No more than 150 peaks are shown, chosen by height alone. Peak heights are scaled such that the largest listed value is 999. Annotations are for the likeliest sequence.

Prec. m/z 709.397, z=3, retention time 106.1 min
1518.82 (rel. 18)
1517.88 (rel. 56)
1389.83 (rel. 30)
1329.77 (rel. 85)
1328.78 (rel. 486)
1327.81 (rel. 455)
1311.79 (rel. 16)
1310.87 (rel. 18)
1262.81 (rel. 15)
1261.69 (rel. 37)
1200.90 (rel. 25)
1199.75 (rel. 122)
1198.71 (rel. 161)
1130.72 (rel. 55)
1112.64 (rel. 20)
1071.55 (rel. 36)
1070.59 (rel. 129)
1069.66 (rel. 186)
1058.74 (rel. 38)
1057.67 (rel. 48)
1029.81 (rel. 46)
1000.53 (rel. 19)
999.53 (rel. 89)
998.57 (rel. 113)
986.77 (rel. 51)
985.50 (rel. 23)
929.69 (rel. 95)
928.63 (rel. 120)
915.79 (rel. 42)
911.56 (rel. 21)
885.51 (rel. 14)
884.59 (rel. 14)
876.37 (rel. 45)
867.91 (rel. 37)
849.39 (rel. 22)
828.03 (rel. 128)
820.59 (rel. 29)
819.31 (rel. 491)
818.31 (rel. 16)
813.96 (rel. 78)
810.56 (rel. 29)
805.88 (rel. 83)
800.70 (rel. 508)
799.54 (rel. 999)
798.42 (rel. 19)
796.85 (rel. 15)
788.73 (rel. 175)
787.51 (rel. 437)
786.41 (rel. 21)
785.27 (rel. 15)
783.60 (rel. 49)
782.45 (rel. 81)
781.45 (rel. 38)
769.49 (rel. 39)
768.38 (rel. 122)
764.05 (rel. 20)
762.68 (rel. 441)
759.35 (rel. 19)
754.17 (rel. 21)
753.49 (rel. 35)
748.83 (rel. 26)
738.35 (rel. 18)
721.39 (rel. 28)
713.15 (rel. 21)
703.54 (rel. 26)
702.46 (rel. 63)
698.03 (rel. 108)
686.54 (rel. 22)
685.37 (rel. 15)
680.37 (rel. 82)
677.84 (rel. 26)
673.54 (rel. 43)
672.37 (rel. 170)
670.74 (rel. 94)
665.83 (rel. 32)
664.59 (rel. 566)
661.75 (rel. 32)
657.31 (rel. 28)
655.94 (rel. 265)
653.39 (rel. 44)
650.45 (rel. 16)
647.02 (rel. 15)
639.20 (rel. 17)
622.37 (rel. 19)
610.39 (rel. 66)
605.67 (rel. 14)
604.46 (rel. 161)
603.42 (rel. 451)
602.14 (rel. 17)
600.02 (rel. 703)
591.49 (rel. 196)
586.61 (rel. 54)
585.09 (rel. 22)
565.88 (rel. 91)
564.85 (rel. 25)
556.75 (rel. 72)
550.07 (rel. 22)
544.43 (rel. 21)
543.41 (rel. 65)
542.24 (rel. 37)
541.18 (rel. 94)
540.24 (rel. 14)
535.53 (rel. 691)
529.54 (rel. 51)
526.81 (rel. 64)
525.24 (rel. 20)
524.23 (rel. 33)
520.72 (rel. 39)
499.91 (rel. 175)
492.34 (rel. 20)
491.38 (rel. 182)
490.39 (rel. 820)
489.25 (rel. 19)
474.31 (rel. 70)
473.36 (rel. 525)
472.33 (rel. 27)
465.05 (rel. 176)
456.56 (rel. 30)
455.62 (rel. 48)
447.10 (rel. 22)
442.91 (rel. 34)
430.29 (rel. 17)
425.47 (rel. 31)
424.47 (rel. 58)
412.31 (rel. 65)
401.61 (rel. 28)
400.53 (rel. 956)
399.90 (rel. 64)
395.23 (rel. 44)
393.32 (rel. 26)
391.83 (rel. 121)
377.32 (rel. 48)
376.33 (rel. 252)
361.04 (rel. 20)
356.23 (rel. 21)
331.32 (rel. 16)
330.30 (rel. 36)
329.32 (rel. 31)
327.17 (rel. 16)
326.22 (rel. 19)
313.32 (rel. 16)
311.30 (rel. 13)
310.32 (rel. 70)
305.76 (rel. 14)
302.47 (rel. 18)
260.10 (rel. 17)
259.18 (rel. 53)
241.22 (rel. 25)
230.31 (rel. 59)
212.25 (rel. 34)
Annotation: y1+ (376.33) | y2+ (490.39) | y3+ (603.42) | y4+ (702.46) | y5+ (799.54) | y5++ (400.53) | y6+ (928.63) | y6++ (465.05) | y7+ (1057.67) | y7++ (529.54) | y8++ (564.85) | y10++ (670.74) | b1+ (329.32) | b3+ (543.41) | b4+ (672.37) | b5+ (787.51) | b7+ (998.57) | b7++ (499.91) | b8+ (1069.66) | b8++ (535.53) | b9+ (1198.71) | b9++ (600.02) | b10+ (1327.81) | b10++ (664.59) | b12++ (762.68) | b13++ (819.31) | y2-H2O+ (472.33) | y2-NH3+ (473.36) | y6-NH3+ (911.56) | b2-H2O+ (412.31) | y1+ iso1 (377.32) | y2-NH3+ iso1 (474.31) | y2+ iso1 (491.38) | b3+ iso1 (544.43) | y3+ iso1 (604.46) | b4+ iso1 (673.54) | y4+ iso1 (703.54) | y5+ iso1 (800.70) | b7+ iso1 (999.53) | y7+ iso1 (1058.74) | b8+ iso1 (1070.59) | b9+ iso1 (1199.75)
Peptide: (+229.16)-VTIEDPNAEEPVLNK(+229.16)
Match probability: 99%
Alternative assignments: nothing close
Mods: a TMT 6/10/11-plex tag on the N-terminus and a TMT 6/10/11-plex tag on K15
Elemental formula: C88[13C]8H158N20[15N]2O31
Monoisotopic mass: 2125.1672 Da
Matched intensity: 68%
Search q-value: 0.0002
Observed mass: 2125.169 Da

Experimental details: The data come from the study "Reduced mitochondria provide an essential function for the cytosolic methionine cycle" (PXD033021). Species sampled: Paratrimastix pyriformis. Sample details: material: cells; tmt channels: differential centrifugation subcellular fractions (LOPIT). Proteins were proteolysed with trypsin. Mass spectrometer Orbitrap Fusion, fragmentation CID. Fragment m/z values are accurate only to about 0.5.